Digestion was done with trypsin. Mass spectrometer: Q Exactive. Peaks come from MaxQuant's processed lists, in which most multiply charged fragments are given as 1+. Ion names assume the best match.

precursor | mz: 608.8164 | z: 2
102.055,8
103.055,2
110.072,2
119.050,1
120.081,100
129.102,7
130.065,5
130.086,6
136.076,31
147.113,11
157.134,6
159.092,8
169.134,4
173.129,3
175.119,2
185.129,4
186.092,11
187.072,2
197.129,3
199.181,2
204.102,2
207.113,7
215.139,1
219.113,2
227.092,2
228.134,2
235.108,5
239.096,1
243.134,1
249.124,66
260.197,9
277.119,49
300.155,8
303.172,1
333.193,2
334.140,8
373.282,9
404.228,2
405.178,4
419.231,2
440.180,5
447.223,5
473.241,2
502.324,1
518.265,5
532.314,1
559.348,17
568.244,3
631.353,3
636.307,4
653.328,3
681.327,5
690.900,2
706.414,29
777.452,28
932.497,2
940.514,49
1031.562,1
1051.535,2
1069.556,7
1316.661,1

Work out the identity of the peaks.
147.113: y1
260.197: y2
373.282: y3
502.324: y4
559.348: y5
706.414: y6
777.452: y7
940.514: y8
1069.556: y9
277.119: b2
440.180: b3
129.102: y1-18
130.086: y1-17
249.124: a2
187.072: GE internal
207.113: YA-28 internal
215.139: EL-28 internal
219.113: AF internal
235.108: YA internal
243.134: EL internal
300.155: GEL internal
334.140: FGE internal
405.178: AFGE internal
447.223: FGEL internal
102.055: imm E
120.081: imm F
136.076: imm Y

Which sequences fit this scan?
FEYAFGELLK (secure)

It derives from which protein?
Expression site-associated gene 3 (ESAG3) (Tb427.BES153.9, B3GVK8), residues 227 to 236 (other genes whose proteins hold it: 8).